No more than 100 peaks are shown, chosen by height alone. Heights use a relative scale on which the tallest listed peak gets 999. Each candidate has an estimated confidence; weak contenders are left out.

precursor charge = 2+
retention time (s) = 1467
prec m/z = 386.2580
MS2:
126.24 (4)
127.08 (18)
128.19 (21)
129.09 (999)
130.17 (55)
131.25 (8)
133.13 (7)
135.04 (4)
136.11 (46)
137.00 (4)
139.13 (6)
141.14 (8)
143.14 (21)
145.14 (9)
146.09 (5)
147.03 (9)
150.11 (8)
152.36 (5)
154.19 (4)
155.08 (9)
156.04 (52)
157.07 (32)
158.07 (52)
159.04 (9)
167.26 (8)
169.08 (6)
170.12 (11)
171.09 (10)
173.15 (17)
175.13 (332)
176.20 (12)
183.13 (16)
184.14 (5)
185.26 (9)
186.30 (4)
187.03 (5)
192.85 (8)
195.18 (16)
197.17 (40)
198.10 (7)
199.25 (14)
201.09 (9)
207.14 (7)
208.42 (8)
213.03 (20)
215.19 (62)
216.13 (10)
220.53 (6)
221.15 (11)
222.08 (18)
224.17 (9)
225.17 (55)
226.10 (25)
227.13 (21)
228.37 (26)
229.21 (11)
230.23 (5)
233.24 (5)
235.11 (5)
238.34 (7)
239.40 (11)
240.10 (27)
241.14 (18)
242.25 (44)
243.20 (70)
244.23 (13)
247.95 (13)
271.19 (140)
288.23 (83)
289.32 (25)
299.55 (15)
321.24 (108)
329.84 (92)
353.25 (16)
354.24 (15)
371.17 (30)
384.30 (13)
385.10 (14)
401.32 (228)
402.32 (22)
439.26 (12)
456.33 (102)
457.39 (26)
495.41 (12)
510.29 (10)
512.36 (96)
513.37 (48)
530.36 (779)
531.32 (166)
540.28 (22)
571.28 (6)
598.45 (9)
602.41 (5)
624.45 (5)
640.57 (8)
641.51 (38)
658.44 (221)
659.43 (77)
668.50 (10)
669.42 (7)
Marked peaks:
129.09  y1-H2O
530.36  y5
658.44  y6
531.32  y5 13C
271.19  y3-H2O
512.36  y5-H2O
329.84  y6^2
659.43  y6 13C
225.17  b2-NH3
242.25  b2
641.51  y6-NH3
Top hit: IQKLAAK
Confidence: speculative, 30%
Lower-ranked matches: QIKLAAK (speculative, 25%); IVSALLR (speculative, 20%)
Precursor neutral mass: 770.501 Da

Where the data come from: The biological material was derived from Mycolicibacterium smegmatis. Whole-cell proteomics of Mycobacterium smegmatis wild type and a nagA deletion mutant grown in 7H9 medium to mid-exponential phase. The study asks how loss of the GlcNAc-6-P deacetylase NagA changes cell wall related protein abundance. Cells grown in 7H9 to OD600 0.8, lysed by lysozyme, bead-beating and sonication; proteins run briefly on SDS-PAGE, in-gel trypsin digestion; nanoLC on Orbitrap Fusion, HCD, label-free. Experimental condition: material: whole cells; medium: Middlebrook 7H9; time: mid-exponential phase (OD600 0.8); genotype: wild type. Proteins were digested with trypsin. The peptides were measured on Orbitrap Fusion. Fragment masses are of low resolution, good to about 0.5 m/z.